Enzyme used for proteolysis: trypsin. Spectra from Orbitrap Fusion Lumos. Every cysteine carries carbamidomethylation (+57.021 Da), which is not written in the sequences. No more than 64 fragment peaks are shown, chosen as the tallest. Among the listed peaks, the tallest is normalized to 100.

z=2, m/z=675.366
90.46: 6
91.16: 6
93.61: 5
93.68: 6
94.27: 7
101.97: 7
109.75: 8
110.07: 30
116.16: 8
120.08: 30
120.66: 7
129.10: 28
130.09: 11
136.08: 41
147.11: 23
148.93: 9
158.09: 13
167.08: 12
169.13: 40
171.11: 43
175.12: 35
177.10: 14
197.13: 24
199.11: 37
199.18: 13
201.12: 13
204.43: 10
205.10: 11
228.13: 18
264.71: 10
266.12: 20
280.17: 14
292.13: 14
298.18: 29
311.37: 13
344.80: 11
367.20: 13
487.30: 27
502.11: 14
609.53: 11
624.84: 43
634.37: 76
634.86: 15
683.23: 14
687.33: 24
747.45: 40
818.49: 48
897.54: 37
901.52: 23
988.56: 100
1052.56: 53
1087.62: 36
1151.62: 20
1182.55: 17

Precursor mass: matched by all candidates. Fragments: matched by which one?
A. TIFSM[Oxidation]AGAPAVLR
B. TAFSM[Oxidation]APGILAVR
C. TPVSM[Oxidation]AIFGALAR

Result: C, TPVSM[Oxidation]AIFGALAR. Matched b and y ions by option: 2 for A, 2 for B and 10 for C.

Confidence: 0.99
Interpreted peaks: 120.08 -> imm(F), 158.09 -> y1-NH3, 169.13 -> PV-CO internal, 171.11 -> a2, 175.12 -> y1, 177.10 -> FG-CO internal, 197.13 -> PV internal, 199.11 -> b2, 205.10 -> FG internal, 280.17 -> b3-H2O, 298.18 -> b3, 367.20 -> b4-H2O, 487.30 -> y5, 624.84 -> y12(2+), 634.37 -> y6, 747.45 -> y7, 818.49 -> y8, 901.52 -> y9-CH4SO, 988.56 -> y10-CH4SO, 1052.56 -> y10, 1087.62 -> y11-CH4SO, 1151.62 -> y11